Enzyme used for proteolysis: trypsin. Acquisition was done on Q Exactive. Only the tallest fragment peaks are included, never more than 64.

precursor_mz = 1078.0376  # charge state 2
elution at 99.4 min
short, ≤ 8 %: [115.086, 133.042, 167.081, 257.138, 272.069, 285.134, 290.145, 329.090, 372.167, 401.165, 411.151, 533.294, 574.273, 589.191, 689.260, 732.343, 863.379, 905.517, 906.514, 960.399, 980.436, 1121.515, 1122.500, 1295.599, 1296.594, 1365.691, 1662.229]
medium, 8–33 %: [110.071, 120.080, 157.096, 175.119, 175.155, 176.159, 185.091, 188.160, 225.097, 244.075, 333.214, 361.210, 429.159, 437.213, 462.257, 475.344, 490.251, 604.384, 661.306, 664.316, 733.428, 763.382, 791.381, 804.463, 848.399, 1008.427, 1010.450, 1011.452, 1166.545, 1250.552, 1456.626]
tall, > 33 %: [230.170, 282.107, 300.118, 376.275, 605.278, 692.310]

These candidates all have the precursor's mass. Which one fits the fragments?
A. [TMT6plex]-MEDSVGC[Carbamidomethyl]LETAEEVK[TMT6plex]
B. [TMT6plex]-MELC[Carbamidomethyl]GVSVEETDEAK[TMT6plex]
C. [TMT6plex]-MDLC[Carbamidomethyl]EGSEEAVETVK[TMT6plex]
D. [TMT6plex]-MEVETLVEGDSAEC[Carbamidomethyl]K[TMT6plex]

Answer: A
Looking at matched b and y ions, we get 15 for A, 4 for B, 3 for C and 3 for D.

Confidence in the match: near certain
Annotated peaks:
ion	m/z
imm C(cam)	133.042
cleaved tag	230.170
a1	333.214
b1	361.210
y1	376.275
a2	462.257
y2	475.344
b2	490.251
y3	604.384
b3	605.278
a4	664.316
b4	692.310
y4	733.428
a5	763.382
b5	791.381
y5	804.463
b6	848.399
y6	905.517
y6 13C	906.514
a7	980.436
b7	1008.427
b8	1121.515
b9	1250.552